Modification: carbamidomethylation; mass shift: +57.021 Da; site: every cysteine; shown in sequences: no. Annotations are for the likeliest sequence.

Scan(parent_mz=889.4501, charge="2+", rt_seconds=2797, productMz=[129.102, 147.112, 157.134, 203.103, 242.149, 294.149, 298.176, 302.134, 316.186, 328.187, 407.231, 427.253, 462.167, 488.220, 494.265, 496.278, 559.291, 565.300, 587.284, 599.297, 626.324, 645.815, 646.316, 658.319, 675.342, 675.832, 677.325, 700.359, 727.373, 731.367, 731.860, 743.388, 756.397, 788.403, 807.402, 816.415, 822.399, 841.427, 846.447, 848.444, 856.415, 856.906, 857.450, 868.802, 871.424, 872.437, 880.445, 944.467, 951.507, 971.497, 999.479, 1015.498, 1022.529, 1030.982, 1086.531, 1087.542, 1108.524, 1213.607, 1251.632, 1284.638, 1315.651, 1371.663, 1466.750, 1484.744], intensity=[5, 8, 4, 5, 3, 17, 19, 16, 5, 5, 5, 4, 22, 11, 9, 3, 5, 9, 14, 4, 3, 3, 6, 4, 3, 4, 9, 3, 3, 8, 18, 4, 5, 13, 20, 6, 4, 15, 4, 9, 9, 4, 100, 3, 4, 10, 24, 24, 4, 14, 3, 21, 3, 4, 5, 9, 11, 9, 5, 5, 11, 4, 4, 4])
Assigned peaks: {"y1 +K": 147.112, "y2 +M[Oxidation]": 294.149, "y3 +L": 407.231, "y4 +S": 494.265, "y5 +A": 565.300, "y8 +GGQ": 807.402, "y9 +H": 944.467, "y10 +A": 1015.498, "y11 +A": 1086.531, "y13 +TQ": 1315.651, "y13^2": 658.319, "y14^2 +F": 731.860, "y15^2 +L": 788.403, "b2 +TT": 203.103, "b3 +L": 316.186, "b9": 971.497, "b12 +GGQ": 1213.607, "b13 +A": 1284.638, "b14 +S": 1371.663, "b15 +L": 1484.744, "y1-18": 129.102, "y10-64": 951.507, "y12-17^2": 599.297, "y13-64^2": 626.324, "y15-64^2": 756.397, "b3-18": 298.176, "b6-17": 675.342, "b8-18": 816.415, "b14-18^2": 677.325, "b15-18": 1466.750, "precursor-64^2": 857.450, "precursor-18^2": 880.445}
Match: TTLFTQAAHGGQASLM[Oxidation]K
P(correct): 0.99
Mass error: +1.6 ppm | Explained intensity: 65% | Neutral mass: 1776.886 Da | Residues the ladder does not order: T5-Q6, G10-Q12

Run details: The sample material stems from Homo sapiens. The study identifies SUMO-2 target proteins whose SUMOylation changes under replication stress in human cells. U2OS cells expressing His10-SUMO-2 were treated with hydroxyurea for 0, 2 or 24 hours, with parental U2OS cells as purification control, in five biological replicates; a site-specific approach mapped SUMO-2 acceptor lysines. Proteins were proteolysed with trypsin. The fragmentation method was HCD.